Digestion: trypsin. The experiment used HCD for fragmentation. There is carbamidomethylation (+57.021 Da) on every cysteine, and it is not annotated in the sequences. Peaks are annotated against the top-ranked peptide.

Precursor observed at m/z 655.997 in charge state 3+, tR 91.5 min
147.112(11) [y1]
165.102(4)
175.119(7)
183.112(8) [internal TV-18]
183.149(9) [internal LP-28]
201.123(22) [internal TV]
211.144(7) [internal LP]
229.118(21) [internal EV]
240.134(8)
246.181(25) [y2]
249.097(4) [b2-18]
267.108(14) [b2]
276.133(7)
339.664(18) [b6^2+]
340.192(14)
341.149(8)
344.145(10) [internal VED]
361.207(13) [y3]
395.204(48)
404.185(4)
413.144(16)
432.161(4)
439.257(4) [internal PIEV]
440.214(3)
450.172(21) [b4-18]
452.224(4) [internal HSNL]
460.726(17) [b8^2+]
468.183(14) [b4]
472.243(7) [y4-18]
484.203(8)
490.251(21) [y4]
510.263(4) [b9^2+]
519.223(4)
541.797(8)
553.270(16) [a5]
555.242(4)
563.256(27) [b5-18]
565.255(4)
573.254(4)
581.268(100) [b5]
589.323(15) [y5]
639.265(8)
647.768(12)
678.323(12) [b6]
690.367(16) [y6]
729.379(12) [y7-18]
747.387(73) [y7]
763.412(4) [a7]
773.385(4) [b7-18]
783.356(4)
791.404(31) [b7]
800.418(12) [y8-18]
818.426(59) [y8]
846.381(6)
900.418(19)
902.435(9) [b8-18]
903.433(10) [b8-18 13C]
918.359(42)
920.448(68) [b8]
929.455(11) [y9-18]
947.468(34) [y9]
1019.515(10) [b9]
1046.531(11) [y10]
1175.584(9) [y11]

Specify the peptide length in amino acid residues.
It has 18 residues.

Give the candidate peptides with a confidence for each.
  EHSNLPIEVEAGTVEDVK (99%)

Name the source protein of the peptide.
Probable nicotinate-nucleotide pyrophosphorylase [carboxylating] (B9G79_05505, A0A1Z3N6E7, Bdellovibrio bacteriovorus), residues 180 to 197.

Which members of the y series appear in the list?
y1, y2, y3, y4, y5, y6, y7, y8, y9, y10 and y11.